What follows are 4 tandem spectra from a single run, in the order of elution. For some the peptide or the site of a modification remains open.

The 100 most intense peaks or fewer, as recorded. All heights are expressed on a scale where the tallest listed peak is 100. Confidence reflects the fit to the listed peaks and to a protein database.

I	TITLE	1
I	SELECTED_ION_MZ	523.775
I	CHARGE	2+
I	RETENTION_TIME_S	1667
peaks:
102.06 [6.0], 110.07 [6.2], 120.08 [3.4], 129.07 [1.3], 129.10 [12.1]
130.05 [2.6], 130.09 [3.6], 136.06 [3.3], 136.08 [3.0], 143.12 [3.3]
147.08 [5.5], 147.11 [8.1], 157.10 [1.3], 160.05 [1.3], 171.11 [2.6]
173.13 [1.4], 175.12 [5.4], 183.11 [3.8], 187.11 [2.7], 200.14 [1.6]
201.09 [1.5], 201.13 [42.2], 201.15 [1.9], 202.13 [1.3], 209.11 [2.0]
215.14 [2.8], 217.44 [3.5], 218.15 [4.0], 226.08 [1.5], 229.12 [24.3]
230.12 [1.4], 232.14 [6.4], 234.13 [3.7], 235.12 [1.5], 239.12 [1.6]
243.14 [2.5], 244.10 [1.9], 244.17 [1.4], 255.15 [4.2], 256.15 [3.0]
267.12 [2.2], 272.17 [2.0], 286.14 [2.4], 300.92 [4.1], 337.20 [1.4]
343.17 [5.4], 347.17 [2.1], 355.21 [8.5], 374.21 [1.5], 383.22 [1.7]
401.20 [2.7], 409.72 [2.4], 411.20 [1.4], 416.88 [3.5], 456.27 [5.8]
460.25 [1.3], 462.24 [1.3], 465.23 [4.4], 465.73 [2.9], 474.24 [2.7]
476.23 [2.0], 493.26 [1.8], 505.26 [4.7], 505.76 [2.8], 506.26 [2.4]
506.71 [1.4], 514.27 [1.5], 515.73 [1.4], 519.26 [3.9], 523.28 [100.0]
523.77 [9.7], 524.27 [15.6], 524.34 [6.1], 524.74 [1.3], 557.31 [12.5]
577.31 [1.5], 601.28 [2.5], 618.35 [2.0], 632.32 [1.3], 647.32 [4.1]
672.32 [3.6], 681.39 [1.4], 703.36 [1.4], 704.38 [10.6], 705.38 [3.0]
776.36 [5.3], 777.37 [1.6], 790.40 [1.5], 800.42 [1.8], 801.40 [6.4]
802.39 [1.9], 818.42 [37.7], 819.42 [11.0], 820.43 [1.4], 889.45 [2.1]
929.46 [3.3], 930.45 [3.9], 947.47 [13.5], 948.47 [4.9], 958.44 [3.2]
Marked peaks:
mz,ion
102.06,Imm-E
110.07,Imm-H
120.08,Imm-F
129.10,y1-H2O
130.09,y1-NH3
147.11,y1
200.14,y2-H2O
201.13,a2
202.13,a2+i
209.11,internal-HA
218.15,y2
226.08,internal-EN-H2O
229.12,b2
239.12,internal-TH
244.10,internal-EN
337.20,y3-H2O
343.17,b3
355.21,y3
401.20,y7-NH3^2
409.72,y7^2
411.20,internal-TTHA
465.23,y8-H2O^2
465.73,y8-H2O^2+i
474.24,y8^2
523.77,precursor^2
557.31,y5
704.38,y6
705.38,y6+i
800.42,y7-H2O
801.40,y7-NH3
818.42,y7
819.42,y7+i
820.43,y7+2i
929.46,y8-H2O
930.45,y8-NH3
947.47,y8
948.47,y8+i
Top hit: VENFTTHAK
Confidence: confident
Alternative assignments: none close
Modifications: none; Measured neutral mass: 1045.535 Da; Peptide ends: one end was not made by the enzyme; Order not shown by the fragments: none

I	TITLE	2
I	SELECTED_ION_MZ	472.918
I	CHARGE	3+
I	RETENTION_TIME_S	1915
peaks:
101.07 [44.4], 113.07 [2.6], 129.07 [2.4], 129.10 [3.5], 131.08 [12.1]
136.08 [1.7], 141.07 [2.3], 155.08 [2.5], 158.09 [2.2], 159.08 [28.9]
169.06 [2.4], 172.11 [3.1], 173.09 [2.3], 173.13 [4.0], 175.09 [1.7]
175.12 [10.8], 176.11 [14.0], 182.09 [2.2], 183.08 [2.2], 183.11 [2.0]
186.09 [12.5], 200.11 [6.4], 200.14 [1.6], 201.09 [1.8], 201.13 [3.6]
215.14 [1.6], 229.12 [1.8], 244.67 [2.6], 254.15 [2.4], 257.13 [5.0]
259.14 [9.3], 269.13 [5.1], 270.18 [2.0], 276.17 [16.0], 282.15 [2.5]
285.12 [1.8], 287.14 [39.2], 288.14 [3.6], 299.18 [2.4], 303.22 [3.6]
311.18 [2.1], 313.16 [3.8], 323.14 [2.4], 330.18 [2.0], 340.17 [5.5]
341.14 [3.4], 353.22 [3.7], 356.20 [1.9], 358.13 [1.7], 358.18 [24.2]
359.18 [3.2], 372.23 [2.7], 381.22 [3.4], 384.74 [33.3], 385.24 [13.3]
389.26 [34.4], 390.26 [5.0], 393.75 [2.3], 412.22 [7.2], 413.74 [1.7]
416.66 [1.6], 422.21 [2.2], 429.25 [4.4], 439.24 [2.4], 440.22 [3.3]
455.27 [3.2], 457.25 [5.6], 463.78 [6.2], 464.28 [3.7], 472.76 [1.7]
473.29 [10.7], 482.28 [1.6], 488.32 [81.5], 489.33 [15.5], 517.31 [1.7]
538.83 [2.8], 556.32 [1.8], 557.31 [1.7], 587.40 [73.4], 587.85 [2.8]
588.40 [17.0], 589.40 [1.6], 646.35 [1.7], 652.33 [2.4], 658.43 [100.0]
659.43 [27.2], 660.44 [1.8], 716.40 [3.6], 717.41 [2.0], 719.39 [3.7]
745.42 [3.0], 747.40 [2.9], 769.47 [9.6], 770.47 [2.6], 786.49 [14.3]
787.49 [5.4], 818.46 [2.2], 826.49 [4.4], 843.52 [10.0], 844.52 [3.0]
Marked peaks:
mz,ion
101.07,Imm-Q
158.09,y1-NH3
175.12,y1
201.13,a2
229.12,b2
303.22,y2
517.31,y4
652.33,y10^2
719.39,y5
818.46,y6
Top hit: LDNQQVW(ox)VDKR
Confidence: possible
Alternative assignments: none close
Measured neutral mass: 1415.732 Da

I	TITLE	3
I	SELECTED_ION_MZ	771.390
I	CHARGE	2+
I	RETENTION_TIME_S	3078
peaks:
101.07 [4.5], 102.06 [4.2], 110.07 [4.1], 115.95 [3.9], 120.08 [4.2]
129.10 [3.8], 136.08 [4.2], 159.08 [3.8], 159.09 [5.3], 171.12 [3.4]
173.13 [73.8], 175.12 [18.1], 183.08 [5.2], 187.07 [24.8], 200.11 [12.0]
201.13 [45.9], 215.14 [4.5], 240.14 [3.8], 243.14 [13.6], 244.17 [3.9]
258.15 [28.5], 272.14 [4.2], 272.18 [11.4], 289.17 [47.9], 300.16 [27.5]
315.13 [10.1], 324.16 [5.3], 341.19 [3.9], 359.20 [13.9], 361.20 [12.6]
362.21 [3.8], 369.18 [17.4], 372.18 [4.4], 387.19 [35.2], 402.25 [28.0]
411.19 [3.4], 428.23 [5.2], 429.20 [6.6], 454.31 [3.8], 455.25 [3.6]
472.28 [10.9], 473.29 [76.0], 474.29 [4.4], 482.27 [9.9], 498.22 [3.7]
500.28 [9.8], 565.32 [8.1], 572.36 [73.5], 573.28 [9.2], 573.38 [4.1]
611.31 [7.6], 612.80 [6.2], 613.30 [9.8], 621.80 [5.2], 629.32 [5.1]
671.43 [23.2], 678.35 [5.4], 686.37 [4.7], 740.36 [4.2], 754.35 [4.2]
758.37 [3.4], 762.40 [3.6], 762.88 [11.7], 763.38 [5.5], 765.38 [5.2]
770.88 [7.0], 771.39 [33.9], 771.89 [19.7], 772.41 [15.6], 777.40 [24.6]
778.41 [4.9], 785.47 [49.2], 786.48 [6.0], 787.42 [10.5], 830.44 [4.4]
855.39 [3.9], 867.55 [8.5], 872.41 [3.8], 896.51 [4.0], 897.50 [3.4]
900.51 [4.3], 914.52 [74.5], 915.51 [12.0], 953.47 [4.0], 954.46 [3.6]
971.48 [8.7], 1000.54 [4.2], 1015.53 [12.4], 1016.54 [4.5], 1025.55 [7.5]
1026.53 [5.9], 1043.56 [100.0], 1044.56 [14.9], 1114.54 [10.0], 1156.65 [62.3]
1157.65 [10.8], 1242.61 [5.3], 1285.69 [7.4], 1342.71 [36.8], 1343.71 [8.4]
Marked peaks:
mz,ion
101.07,Imm-Q
102.06,Imm-E
110.07,Imm-H
136.08,Imm-Y
159.09,Imm-W
175.12,y1
272.14,y2-NH3
272.18,a2
289.17,y2
428.23,b3
565.32,y4
612.80,y10-H2O^2
613.30,y10-NH3^2
621.80,y10^2
678.35,y11^2
765.38,b6
771.39,precursor^2
771.89,precursor^2+i
777.40,y6
778.41,y6+i
1114.54,y9
1242.61,y10
Top hit: WLQAEHPDIYNR
Confidence: possible
Alternative assignments: none close
Measured neutral mass: 1540.765 Da

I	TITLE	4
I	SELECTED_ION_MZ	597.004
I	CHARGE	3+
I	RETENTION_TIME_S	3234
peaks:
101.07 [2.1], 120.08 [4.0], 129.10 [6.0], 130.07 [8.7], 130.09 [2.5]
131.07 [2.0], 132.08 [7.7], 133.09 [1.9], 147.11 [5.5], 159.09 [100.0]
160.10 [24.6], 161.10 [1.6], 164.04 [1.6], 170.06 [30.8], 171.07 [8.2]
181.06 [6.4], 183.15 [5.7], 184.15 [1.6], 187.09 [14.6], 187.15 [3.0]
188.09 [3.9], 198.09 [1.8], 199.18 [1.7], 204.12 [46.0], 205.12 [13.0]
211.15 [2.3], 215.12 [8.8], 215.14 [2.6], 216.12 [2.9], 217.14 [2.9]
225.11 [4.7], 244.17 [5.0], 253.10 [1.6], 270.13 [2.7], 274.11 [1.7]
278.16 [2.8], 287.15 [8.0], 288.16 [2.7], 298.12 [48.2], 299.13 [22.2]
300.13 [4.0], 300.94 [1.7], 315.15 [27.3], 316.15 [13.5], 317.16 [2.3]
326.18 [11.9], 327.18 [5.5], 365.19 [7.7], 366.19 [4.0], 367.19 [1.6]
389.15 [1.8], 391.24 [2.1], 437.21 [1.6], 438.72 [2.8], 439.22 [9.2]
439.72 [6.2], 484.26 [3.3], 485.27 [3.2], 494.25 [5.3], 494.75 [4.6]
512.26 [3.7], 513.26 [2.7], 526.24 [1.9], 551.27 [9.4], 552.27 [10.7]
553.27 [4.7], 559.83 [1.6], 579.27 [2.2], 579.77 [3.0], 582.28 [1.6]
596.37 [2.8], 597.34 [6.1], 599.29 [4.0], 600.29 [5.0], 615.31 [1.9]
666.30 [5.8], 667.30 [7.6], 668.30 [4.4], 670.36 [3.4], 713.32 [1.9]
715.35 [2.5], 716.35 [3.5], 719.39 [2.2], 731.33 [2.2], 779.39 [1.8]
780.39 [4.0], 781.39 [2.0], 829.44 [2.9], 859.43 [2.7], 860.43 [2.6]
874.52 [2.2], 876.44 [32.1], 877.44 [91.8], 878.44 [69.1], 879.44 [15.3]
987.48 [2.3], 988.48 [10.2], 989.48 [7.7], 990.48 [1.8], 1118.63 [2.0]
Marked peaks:
mz,ion
101.07,Imm-Q
120.08,Imm-F
129.10,y1-H2O
130.09,y1-NH3
147.11,y1
244.17,y2
391.24,y3
559.83,y9^2
670.36,b6
874.52,y7
1118.63,y9
Top hit: NKPTTQPFQELLFPK selected as M+1
Confidence: likely
Alternative assignments: none close
Measured neutral mass: 1787.990 Da (M+1 peak)

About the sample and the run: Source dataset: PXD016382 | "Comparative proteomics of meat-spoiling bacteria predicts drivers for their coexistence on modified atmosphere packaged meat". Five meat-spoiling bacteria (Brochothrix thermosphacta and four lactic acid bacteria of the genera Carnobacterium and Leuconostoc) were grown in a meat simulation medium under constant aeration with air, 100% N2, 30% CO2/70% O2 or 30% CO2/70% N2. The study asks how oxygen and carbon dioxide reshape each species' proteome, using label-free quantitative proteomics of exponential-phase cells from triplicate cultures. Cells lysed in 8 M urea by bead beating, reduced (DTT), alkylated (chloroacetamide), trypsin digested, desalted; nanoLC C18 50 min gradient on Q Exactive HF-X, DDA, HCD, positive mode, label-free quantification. Sample details: material: bacterial cells; medium: meat simulation medium; time: exponential growth phase. Peptides were generated by digestion with trypsin. Fragmentation by HCD; spectra measured on Q Exactive HF-X.